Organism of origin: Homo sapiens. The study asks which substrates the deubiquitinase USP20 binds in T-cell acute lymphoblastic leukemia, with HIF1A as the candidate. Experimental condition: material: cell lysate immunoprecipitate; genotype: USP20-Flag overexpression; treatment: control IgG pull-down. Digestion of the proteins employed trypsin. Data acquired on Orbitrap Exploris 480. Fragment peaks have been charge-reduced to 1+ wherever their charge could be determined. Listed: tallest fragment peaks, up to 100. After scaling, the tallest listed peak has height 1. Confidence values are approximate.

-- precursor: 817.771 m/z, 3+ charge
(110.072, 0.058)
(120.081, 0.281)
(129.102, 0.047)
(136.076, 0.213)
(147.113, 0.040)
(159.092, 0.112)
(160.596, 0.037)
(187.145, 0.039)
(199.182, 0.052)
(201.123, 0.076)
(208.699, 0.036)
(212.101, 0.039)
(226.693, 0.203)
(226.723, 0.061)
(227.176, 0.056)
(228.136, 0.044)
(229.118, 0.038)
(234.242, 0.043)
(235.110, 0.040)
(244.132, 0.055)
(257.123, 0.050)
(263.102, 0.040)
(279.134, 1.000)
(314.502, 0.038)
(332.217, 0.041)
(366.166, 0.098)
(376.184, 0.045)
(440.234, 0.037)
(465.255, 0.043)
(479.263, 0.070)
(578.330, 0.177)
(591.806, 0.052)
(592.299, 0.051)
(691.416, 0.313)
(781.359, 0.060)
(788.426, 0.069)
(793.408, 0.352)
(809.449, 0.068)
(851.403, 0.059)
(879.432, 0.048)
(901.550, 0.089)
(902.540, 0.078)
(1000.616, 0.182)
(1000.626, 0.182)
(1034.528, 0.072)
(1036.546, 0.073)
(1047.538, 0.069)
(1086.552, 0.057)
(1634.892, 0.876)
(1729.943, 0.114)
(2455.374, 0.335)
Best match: LHDLVLPLVMGVQQGEVLGSSPY, highly likely
PTMs: none
Chemical formula: C111H179N27O33S
Theoretical neutral mass: 2450.2879 Da
Cleavages seen: 9 of 22
Species: Homo sapiens
Precursor neutral mass: 2450.291 Da
Specificity: one end was not made by the enzyme
Order not fixed by the main ion series: L1-L4, P7-L8, M10-G15, V17-S20, P22-Y23
Fragment assignments: y2 = 279.134, b6 = 691.416, Imm-Y = 136.076, b9 = 1000.616, b5 = 578.330, b16 = 1729.943, y3 = 366.166, b8 = 901.550, b4 = 479.263, y8 = 851.403, Imm-H = 110.072